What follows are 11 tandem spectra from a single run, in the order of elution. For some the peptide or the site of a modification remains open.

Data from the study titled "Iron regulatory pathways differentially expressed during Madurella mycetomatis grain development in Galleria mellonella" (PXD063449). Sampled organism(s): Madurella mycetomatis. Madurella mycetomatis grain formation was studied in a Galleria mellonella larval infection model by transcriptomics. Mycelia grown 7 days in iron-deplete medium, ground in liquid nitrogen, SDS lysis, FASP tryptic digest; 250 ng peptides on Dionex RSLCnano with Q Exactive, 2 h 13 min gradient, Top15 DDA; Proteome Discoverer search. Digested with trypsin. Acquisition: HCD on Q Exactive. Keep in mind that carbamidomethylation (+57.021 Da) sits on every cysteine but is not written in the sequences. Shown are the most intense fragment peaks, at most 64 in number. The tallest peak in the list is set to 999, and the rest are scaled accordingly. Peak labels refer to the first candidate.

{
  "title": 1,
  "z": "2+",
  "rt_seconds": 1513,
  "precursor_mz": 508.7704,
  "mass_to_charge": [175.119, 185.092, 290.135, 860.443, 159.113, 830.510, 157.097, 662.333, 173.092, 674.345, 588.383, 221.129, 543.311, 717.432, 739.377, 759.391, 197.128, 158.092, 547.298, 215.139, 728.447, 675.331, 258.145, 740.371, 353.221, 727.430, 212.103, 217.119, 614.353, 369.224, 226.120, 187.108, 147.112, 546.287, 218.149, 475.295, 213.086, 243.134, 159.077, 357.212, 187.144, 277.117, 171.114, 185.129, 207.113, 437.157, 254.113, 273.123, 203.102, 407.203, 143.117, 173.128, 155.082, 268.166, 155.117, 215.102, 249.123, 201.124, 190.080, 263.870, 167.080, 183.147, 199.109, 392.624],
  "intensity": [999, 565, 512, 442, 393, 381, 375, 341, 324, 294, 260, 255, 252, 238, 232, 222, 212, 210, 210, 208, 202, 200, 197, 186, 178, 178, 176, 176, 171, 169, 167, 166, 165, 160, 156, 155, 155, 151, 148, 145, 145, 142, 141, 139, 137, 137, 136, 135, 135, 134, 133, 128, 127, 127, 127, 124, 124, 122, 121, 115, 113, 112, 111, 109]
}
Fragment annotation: no assignments
Putative peptide: no peptide assigned

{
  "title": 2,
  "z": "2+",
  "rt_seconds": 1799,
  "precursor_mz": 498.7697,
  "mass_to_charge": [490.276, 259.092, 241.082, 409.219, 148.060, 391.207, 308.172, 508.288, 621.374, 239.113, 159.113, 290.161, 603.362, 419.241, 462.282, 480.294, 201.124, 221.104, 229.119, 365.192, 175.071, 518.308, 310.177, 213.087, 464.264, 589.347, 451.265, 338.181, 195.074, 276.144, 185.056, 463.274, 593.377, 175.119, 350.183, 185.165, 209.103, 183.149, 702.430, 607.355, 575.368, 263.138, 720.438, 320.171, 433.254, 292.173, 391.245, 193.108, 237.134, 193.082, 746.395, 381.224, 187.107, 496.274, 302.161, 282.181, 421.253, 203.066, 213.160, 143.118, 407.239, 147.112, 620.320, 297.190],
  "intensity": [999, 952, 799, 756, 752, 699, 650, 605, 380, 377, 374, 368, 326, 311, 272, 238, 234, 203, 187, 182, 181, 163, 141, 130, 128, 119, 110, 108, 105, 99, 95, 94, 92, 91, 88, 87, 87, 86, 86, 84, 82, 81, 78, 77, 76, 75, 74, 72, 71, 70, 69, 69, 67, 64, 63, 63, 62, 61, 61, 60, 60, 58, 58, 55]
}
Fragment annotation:
143.118  a2+
148.060  y1+
185.165  internal VI-CO
201.124  internal TV
213.160  internal VI
221.104  internal HT-H2O
229.119  internal VE
239.113  internal HT
259.092  y2-H2O+
290.161  b3-H2O+
308.172  b3+
320.171  internal HTV-H2O
338.181  internal HTV
381.224  a4+
391.207  b4-H2O+
409.219  b4+
451.265  internal LHTV
480.294  a5+
490.276  b5-H2O+
508.288  b5+
593.377  a6+
603.362  b6-H2O+
621.374  b6+
702.430  b7-H2O+
720.438  b7+
Putative peptide: GLHTVIVEE
Assignment confidence: 90%
Other possibilities: nothing close
Elemental formula: C44H73N11O15
Share of listed intensity explained: 64%
Bond coverage: 6 of 8
Source protein: 60S ribosomal protein L31 (MMYC01_200235, A0A175WI70)
Residues: 110-118

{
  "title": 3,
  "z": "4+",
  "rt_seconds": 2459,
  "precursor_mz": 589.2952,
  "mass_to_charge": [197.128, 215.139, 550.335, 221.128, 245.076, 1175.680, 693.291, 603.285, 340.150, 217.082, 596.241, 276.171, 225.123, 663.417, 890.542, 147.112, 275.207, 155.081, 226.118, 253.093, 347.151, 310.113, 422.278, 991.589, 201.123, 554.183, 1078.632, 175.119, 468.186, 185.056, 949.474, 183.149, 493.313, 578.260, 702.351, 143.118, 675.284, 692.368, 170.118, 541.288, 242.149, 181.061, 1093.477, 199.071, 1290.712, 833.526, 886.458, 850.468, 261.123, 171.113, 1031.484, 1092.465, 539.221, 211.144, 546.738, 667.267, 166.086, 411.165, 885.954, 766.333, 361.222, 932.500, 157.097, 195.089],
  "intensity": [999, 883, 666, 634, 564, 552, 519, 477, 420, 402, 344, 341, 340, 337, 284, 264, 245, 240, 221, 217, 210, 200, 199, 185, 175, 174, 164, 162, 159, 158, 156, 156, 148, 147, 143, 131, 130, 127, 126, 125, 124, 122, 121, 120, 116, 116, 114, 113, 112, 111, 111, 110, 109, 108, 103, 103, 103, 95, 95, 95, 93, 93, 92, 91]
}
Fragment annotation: no assignments
Putative peptide: no peptide assigned

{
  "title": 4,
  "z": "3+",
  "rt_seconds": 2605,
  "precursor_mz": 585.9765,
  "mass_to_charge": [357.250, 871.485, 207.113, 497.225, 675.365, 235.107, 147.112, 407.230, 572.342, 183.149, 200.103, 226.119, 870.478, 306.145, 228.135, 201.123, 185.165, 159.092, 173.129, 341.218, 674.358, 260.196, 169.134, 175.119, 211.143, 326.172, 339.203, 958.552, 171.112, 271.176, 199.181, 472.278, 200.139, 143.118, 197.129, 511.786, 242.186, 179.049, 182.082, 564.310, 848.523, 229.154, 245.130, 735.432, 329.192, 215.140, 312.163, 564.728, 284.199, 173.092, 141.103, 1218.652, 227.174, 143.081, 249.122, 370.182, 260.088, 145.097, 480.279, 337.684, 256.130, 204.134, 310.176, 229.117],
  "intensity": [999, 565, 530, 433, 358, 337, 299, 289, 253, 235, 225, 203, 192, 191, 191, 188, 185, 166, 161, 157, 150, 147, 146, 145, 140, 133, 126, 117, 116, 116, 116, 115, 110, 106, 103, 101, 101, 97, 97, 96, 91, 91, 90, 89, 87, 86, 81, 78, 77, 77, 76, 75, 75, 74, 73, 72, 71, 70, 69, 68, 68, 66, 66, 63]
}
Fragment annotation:
147.112  y1+
207.113  a2+
235.107  b2+
260.088  internal SDG
306.145  b3+
310.176  y2+
407.230  y3+
480.279  y8-H2O++
675.365  y12++
735.432  y6+
848.523  y7+
Putative peptide: AYATSDGIEISLKPYK
Assignment confidence: 95%
Other possibilities: nothing close
Elemental formula: C80H126N18O26
Share of listed intensity explained: 23%
Bond coverage: 8 of 15
Source protein: dynamin GTPase (MMYC01_204436, A0A175W5Q6)
Residues: 682-697

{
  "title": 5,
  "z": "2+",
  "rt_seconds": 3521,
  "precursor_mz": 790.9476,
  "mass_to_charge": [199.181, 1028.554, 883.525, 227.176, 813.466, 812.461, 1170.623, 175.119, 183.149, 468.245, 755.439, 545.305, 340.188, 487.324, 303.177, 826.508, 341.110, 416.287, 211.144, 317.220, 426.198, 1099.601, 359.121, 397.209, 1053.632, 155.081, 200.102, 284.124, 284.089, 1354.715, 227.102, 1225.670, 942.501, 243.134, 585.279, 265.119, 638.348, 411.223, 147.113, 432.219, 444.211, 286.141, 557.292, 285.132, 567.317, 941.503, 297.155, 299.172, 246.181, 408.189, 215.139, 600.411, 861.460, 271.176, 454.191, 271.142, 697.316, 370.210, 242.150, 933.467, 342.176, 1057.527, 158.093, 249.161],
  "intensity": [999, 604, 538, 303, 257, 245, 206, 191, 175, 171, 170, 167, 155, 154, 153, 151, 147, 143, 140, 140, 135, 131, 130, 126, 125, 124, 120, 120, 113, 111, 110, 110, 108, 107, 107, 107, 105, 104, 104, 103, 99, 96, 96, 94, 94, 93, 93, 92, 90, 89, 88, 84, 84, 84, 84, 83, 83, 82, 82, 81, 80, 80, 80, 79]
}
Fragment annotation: no assignments
Putative peptide: none found
Some peaks fit a peptide that may have been co-isolated: IIGATAHFVTADLDEGPIIEQR/3 at m/z 789.41, with y1+ 175.119, b2+ 227.176, y2+ 303.177, y3+ 432.219, y4+ 545.305, y6+ 755.439, y7+ 812.461, y8+ 941.503

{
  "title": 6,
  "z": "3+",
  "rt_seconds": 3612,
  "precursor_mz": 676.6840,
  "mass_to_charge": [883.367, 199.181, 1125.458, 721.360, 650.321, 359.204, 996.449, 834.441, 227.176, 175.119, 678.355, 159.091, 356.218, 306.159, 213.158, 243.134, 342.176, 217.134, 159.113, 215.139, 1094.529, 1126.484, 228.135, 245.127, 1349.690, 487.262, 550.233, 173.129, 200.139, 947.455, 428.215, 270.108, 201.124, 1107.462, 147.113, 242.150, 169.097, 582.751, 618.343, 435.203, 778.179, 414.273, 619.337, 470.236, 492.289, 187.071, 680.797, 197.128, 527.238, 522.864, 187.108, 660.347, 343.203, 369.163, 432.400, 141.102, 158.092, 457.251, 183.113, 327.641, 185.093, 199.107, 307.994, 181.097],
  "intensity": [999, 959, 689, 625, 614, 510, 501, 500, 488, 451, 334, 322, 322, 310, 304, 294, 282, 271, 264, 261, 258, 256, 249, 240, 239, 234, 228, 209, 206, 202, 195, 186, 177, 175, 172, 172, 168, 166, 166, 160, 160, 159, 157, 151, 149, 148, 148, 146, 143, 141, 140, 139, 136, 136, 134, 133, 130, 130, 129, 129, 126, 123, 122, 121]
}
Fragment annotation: no assignments
Putative peptide: not identified

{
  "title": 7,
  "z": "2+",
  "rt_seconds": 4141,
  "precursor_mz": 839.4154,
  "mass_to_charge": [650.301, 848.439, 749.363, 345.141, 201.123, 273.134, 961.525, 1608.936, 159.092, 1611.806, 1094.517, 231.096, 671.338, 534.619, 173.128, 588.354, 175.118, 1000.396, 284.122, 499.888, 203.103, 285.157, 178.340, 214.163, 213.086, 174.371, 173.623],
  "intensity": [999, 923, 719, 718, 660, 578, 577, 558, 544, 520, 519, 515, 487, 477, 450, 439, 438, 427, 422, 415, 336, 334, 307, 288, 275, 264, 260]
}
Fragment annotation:
159.092  immonium W
203.103  a2+
213.086  b2-H2O+
231.096  b2+
345.141  b3+
650.301  y6+
749.363  y7+
848.439  y8+
961.525  y9+
Putative peptide: TENWWLVVGEESTK
Assignment confidence: 90%
Other possibilities: nothing close
Elemental formula: C76H112N18O25
Share of listed intensity explained: 42%
Bond coverage: 6 of 13
Source protein: RNA helicase (MMYC01_200512, A0A175WJM2)
Residues: 2129-2142

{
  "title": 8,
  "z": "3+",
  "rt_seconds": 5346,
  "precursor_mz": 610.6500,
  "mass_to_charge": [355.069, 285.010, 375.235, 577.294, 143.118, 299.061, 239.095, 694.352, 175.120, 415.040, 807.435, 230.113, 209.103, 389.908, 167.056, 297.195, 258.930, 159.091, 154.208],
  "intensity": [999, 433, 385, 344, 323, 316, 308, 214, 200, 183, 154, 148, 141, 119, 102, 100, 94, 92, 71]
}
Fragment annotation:
143.118  a2+
175.120  y1+
375.235  y3+
577.294  y5+
694.352  b7+
807.435  b8+
Putative peptide: GIDSIHAILDAFSDSIR
Assignment confidence: 90%
Other possibilities: nothing close
Elemental formula: C80H128N22O27
Share of listed intensity explained: 34%
Bond coverage: 5 of 16
Source protein: Transport protein USO1 (MMYC01_202030, A0A175WDS1)
Residues: 1604-1620

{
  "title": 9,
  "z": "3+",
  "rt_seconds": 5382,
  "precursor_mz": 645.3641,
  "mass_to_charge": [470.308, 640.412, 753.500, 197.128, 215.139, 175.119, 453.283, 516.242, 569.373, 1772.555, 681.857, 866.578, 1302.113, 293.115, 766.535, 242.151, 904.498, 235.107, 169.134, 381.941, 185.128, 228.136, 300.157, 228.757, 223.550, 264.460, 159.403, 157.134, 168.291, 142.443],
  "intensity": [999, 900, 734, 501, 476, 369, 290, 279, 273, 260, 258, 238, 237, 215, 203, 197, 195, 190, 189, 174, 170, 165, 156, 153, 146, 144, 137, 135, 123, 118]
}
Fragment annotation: no assignments
Putative peptide: no peptide assigned

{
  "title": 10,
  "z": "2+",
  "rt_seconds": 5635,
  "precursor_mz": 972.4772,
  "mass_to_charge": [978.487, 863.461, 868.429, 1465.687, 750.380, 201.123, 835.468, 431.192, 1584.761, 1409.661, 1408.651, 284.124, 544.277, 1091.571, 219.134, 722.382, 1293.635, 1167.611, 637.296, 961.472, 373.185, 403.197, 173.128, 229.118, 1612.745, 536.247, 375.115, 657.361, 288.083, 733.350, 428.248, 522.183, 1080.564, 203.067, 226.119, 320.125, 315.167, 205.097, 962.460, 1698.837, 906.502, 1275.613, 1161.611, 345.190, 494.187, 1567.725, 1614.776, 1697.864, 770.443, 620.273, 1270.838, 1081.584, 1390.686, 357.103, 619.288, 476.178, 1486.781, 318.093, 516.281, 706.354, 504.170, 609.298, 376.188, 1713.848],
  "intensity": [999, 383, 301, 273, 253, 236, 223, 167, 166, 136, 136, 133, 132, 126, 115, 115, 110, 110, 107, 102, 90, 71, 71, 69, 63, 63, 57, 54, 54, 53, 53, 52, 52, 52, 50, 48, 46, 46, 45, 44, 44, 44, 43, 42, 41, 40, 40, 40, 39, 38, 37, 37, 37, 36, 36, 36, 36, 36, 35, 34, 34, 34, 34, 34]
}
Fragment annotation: no assignments
Putative peptide: no confident match

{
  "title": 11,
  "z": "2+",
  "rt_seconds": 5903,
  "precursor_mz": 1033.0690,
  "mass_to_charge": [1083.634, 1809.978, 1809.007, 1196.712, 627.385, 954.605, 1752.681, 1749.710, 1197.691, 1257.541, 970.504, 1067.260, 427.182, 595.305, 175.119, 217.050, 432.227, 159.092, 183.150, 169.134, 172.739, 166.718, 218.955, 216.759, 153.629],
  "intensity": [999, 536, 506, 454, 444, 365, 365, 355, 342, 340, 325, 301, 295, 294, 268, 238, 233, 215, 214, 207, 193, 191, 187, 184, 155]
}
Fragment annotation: no assignments
Putative peptide: not identified